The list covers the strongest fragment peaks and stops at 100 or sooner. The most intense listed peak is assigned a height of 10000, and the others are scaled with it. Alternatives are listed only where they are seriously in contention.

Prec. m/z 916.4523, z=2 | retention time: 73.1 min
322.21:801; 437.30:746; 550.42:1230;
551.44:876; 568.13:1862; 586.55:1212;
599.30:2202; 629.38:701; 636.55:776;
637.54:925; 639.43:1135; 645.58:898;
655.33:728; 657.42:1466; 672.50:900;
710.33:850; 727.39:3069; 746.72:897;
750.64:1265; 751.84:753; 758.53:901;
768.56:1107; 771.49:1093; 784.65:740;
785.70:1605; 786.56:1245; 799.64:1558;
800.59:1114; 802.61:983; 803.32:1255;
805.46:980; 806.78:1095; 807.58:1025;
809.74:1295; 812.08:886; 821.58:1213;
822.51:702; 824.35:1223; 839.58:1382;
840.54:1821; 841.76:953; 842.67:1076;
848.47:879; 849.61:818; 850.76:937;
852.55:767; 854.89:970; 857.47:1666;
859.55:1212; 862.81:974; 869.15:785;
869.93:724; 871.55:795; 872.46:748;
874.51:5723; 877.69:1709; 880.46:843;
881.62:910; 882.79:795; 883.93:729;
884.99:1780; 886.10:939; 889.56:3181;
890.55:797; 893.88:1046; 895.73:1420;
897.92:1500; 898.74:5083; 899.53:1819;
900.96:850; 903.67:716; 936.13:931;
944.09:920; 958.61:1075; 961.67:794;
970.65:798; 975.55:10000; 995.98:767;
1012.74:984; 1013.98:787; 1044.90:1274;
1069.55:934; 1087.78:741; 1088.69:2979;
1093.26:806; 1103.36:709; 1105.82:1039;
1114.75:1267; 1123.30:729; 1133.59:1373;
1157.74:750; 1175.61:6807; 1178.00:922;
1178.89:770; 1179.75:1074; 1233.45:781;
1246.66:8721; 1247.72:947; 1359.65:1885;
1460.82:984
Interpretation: ENQTLASITFQNYFR (99%)
Modifications: none; Elemental formula: C82H122N22O26; Calculated mass: 1830.8901 Da; Intensity explained: 36%; Bond coverage: 9 of 14; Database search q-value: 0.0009
Interpreted peaks: {"322.21": "y2", "599.30": "y4", "629.38": "a6", "639.43": "b6-H2O", "657.42": "b6", "710.33": "y5-NH3", "727.39": "y5", "840.54": "b8-NH3", "857.47": "b8", "874.51": "y6", "958.61": "b9", "975.55": "y7", "1157.74": "y9-H2O", "1175.61": "y9", "1246.66": "y10", "1247.72": "y10 M+1", "1359.65": "y11", "1460.82": "y12"}

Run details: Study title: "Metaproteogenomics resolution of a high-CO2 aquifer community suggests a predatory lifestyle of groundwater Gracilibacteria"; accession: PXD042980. Protease: trypsin. Instrument used: LTQ Orbitrap Elite. Fragmentation used: CID. Fragment tolerance: 0.5 m/z.